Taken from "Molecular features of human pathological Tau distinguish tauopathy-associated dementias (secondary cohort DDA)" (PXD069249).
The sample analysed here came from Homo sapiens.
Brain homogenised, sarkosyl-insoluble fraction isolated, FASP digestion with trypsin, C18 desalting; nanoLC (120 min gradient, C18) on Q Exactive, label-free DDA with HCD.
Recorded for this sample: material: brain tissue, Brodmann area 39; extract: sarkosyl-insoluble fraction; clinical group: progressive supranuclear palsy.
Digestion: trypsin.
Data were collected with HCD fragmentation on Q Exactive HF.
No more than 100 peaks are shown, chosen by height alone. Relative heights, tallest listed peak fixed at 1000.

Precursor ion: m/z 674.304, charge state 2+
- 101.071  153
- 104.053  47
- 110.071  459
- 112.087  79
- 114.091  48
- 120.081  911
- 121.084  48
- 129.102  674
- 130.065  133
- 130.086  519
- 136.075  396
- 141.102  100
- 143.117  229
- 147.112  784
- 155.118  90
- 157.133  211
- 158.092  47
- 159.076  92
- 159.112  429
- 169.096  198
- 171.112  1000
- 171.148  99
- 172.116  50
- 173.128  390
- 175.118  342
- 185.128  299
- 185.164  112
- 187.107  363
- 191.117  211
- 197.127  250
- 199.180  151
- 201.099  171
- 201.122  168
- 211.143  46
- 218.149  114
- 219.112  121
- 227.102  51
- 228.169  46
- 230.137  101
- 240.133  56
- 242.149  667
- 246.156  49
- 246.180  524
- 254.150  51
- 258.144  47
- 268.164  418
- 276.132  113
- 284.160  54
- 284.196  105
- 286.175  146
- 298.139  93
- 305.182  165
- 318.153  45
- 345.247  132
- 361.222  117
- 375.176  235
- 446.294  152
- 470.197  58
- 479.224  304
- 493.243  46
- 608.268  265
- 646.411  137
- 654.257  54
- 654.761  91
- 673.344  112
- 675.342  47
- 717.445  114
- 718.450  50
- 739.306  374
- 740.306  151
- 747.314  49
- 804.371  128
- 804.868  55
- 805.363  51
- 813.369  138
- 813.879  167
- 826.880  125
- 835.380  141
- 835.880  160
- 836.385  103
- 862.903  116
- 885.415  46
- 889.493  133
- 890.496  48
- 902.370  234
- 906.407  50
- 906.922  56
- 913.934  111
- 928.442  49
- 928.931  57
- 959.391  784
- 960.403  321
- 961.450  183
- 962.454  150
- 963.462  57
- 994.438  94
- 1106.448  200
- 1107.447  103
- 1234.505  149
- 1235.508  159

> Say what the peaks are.
y1: 147.112
y2: 218.149
y3: 305.182
y4: 479.224
y5: 608.268
y6: 739.306
y7: 902.370
y8: 959.391
y9: 1106.448
y11: 1234.505
b2: 171.112
b3: 242.149
y1-H2O: 129.102
y1-NH3: 130.086
y2-NH3: 201.122
a2: 143.117
SA internal: 159.076
AF-CO internal: 191.117
AF internal: 219.112
GAF internal: 276.132
imm(M): 104.053
imm(F): 120.081
imm(Y): 136.075
imm(F) 13C: 121.084
b2 13C: 172.116
y6 13C: 740.306
y8 13C: 960.403
y9 13C: 1107.447
y11 13C: 1235.508

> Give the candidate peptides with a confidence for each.
IGAFGYMEC[Propionamide]SAK
Confidence in the match: 99%

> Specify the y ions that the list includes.
y1, y2, y3, y4, y5, y6, y7, y8, y9 and y11.

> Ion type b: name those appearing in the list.
b2 and b3.

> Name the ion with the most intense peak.
The peak at m/z 171.112 belongs to b2, i.e. the first 2 residues (IG), charge 1+.